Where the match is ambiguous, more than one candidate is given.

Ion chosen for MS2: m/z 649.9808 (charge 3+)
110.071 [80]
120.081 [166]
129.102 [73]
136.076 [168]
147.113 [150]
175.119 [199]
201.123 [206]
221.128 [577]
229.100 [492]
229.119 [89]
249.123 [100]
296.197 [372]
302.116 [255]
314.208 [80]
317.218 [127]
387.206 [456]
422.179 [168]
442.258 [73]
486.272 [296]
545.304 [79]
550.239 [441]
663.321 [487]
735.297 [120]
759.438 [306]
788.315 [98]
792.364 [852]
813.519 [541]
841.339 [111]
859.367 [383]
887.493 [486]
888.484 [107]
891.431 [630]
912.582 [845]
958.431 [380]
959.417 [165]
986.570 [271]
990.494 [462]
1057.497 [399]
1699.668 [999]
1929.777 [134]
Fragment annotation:
- 175.119: y1 +R
- 422.179: y3 +C(cam)S
- 550.239: y4 +Q
- 663.321: y5 +L
- 792.364: y6 +E
- 891.431: y7 +V
- 990.494: y8 +V
- 788.315: b8
- 859.367: b9 +A
- 958.431: b10 +V
- 1057.497: b11 +V
- 841.339: b9-H2O
- 129.102: a2
Top candidate: VGMEGGQEAVVVELQC(cam)SR [0.99]
Organism: Homo sapiens | Neutral mass: 1946.921 Da

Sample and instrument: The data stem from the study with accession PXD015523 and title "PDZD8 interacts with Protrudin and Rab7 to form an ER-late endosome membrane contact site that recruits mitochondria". The biological source of the sample is Homo sapiens. Experimental condition: strain: HCT116; material: cells; treatment: DSP crosslinking; extract: immunoprecipitation, on-bead tryptic digest. The enzyme used for digestion was trypsin. The instrument was Q Exactive Plus. The peak lists were processed by MaxQuant, which moves fragments of known charge to their 1+ m/z.